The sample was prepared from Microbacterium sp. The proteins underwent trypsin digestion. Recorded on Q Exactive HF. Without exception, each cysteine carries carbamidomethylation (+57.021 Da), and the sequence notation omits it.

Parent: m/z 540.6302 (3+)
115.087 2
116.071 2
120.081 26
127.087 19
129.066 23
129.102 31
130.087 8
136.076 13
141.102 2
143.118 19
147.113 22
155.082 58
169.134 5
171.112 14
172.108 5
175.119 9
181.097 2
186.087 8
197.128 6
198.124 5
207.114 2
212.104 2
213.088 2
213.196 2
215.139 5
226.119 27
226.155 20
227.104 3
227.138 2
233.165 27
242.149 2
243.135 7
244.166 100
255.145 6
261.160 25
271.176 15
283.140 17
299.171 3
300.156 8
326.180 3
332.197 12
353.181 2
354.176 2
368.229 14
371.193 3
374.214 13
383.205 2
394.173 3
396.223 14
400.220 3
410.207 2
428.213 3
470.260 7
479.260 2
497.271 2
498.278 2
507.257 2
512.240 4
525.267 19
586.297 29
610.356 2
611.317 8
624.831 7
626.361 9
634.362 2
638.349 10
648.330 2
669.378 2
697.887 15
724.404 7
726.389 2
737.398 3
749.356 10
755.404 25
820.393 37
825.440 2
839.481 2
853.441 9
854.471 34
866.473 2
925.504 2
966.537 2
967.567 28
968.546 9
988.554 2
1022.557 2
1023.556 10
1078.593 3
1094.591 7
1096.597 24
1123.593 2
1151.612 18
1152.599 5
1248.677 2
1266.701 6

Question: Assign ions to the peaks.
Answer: y1+ +K at 147.113; y2+ +P at 244.166; y4+ +PE at 470.260; y5+ +R at 626.361; y6+ +E at 755.404; y7+ +V at 854.471; y8+ +L at 967.567; y9+ +E at 1096.597; y11+ +GL at 1266.701; y12++ +A at 669.378; y13++ +G at 697.887; b2+ +GA at 129.066; b3+ +P at 226.119; b4+ +G at 283.140; b5+ +A at 354.176; b15++ at 737.398; y1-H2O+ at 129.102; y1-NH3+ at 130.087; y2-H2O+ at 226.155; y2-NH3+ at 227.138; y9-H2O+ at 1078.593; y11-H2O+ at 1248.677; a3+ at 198.124; a4+ at 255.145; a5+ at 326.180; GAG internal at 186.087; AGL internal at 242.149; GAGL internal at 299.171; GLE internal at 300.156; AGLE internal at 371.193; ERP internal at 383.205; PGAGL internal at 396.223; PGAGLE internal at 525.267

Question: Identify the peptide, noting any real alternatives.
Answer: GAPGAGLELVERPEPK
How sure: near certain, 99%
Likely interfering peptide: IFAYPDAQR (2+), giving y1+ at 175.119; b2+ at 261.160; b3+ at 332.197; y3+ at 374.214; y5+ at 586.297; y6+ at 749.356; y7+ at 820.393